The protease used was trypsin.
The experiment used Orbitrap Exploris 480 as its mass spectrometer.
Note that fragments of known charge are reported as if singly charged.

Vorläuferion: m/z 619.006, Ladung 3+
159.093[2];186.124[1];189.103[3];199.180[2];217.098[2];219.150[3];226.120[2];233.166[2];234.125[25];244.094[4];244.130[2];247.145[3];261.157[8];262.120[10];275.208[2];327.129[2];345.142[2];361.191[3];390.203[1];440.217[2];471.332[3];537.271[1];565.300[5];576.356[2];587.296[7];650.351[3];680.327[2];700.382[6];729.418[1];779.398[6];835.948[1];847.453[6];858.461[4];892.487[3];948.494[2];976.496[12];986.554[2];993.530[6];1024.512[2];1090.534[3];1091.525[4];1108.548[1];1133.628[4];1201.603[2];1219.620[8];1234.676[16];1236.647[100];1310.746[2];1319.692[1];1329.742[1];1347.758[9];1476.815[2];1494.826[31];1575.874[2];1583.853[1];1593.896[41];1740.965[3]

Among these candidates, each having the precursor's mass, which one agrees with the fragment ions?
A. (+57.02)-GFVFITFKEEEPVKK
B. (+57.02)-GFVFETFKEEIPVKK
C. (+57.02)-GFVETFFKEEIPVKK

(A)
Match counts for b and y ions: 13 for A, 8 for B and 7 for C.

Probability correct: 85%
Labelled peaks: 275.208: y(2) +KK, 471.332: y(4) +PV, 729.418: y(6) +EE, 858.461: y(7) +E, 986.554: y(8) +K, 1133.628: y(9) +F, 1234.676: y(10) +T, 1347.758: y(11) +I, 1494.826: y(12) +F, 1593.896: y(13) +V, 1740.965: y(14) +F, 262.120: b(2) +(+57.02)-GF, 361.191: b(3) +V, 1329.742: y(11)-H2O, 1476.815: y(12)-H2O, 1575.874: y(13)-H2O, 234.125: a(2), 219.150: int. FV-CO, 247.145: int. FV